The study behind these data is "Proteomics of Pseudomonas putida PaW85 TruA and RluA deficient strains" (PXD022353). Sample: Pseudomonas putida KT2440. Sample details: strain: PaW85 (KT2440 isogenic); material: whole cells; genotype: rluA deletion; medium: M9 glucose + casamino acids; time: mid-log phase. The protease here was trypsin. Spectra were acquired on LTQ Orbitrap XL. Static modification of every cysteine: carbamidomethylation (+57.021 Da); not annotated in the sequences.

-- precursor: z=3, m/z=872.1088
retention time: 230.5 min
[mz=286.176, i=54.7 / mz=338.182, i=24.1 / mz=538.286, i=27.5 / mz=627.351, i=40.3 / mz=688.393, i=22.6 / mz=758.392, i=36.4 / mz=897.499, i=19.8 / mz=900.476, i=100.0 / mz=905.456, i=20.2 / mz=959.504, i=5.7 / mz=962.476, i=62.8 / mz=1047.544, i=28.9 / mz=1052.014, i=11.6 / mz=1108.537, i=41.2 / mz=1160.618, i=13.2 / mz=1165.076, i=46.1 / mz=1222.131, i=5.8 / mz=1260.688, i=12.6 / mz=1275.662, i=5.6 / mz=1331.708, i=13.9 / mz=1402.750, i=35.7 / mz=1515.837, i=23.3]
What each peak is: y6+ (688.393) | y8+ +PD (900.476) | y9+ +F (1047.544) | y10+ +I (1160.618) | y11+ +D (1275.662) | y19++ (1108.537) | y20++ +L (1165.076) | b3+ +TAI (286.176) | b6+ +LNN (627.351)
Likeliest peptide: TAILNNLEFDHADIFPDLASIER, 90%
PTMs: none | Molecular formula: C117H180N30O38 | Calculated mass: 2613.3075 Da | Explained intensity: 54% | Cleavages seen: 8 of 22 | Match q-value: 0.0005 | Protein match: UDP-N-acetylmuramate--L-alanyl-gamma-D-glutamyl-meso-2,6-diaminoheptandioate ligase (mpl, Q88QE7) | Residues: 180-202 | Precursor neutral mass: 2613.305 Da | Order not shown by the fragments: T1-I3, L7-A12, P16-D17, L18-R23